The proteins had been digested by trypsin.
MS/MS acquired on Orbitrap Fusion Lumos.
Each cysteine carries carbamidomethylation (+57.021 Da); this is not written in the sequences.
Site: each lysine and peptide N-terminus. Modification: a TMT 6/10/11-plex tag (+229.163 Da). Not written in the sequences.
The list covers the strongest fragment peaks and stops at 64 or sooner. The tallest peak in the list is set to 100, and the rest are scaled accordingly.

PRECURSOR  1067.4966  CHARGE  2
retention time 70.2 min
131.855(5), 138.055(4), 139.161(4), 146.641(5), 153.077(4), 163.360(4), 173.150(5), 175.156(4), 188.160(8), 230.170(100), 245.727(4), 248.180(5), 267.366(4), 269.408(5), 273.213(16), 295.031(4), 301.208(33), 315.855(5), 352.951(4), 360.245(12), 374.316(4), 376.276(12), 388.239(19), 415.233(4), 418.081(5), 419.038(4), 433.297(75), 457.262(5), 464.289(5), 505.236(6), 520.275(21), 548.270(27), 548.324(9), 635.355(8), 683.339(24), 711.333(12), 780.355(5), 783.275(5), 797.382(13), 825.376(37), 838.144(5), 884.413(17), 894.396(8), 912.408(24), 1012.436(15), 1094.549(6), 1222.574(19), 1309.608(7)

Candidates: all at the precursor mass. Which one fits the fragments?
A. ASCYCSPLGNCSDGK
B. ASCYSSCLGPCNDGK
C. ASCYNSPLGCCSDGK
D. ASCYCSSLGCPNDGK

C, namely ASCYNSPLGCCSDGK. Per candidate, the matched b and y ions number 8 for A, 7 for B, 13 for C and 7 for D.

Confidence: 99%
Labelled peaks: 376.28: y1, 433.30: y2, 548.32: y3, 635.36: y4, 1012.44: y7, 1222.57: y9, 1309.61: y10, 301.21: b1, 388.24: b2, 548.27: b3, 711.33: b4, 825.38: b5, 912.41: b6, 894.40: b6-H2O, 273.21: a1, 360.25: a2, 520.28: a3, 683.34: a4, 797.38: a5, 884.41: a6, 230.17: whole tag